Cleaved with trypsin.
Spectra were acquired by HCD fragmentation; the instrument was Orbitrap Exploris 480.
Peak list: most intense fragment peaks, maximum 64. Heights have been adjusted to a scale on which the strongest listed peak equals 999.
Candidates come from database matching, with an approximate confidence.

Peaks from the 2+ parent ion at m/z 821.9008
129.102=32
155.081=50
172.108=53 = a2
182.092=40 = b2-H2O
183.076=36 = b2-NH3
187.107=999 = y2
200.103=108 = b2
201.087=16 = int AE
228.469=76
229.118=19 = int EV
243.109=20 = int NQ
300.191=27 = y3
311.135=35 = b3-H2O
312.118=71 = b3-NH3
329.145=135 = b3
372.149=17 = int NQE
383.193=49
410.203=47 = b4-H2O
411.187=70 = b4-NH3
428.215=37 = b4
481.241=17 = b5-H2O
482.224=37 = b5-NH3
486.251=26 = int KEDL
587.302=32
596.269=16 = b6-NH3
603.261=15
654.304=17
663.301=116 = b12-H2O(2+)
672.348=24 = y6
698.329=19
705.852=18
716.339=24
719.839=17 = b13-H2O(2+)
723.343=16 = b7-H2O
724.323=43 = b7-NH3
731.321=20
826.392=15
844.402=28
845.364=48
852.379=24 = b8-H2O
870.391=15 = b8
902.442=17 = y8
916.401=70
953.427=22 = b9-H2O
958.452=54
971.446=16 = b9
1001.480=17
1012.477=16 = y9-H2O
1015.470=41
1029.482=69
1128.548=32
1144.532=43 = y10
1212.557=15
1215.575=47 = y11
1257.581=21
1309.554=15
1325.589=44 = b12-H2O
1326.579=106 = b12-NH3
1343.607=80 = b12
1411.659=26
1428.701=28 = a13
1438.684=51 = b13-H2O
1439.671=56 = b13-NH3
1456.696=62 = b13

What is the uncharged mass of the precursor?
1641.787 Da, obtained as 2 × (m/z − 1.00728).

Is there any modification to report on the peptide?
Nope.

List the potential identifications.
QAEVANQETKEDLPA
Confidence in the match: confident
Other possibilities: none found